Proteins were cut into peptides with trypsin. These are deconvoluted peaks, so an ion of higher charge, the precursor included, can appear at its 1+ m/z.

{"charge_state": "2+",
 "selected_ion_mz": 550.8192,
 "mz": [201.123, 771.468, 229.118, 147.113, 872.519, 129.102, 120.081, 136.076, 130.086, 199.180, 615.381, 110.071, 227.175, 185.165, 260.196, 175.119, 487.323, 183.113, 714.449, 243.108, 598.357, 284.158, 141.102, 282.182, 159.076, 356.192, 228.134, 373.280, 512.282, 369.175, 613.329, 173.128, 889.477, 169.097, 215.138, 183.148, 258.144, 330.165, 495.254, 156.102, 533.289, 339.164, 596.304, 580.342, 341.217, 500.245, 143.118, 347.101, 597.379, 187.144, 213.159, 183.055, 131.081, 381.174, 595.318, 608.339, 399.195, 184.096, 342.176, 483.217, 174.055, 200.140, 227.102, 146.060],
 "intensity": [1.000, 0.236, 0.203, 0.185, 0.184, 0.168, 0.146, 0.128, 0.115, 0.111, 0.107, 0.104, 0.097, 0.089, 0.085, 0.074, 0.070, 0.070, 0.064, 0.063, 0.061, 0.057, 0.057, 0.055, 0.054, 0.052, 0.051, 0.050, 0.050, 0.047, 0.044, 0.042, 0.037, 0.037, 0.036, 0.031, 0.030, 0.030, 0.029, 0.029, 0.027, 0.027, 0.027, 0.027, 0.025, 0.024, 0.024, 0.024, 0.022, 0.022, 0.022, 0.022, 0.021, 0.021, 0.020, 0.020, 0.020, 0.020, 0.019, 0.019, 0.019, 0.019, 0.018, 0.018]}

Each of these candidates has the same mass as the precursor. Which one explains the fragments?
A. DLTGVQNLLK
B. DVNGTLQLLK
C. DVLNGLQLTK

A fits best. Matched b and y ions stand at 10 for A, 3 for B and 1 for C.

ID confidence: 99%
Fragment matches:
- y1-H2O, 129.102
- y1-NH3, 130.086
- internal TG-CO, 131.081
- y1, 147.113
- internal TG, 159.076
- internal LT-CO, 187.144
- internal LL-CO, 199.180
- internal VQ-CO, 200.140
- a2, 201.123
- internal LT, 215.138
- internal LL, 227.175
- internal VQ, 228.134
- b2, 229.118
- internal QN, 243.108
- internal TGV, 258.144
- y2, 260.196
- b3, 330.165
- internal NLL, 341.217
- internal VQN, 342.176
- internal QNL, 356.192
- b4-H2O, 369.175
- y3, 373.280
- internal GVQN, 399.195
- y4, 487.323
- b6-H2O, 596.304
- y5-NH3, 598.357
- y5, 615.381
- y6, 714.449
- y7, 771.468
- y8, 872.519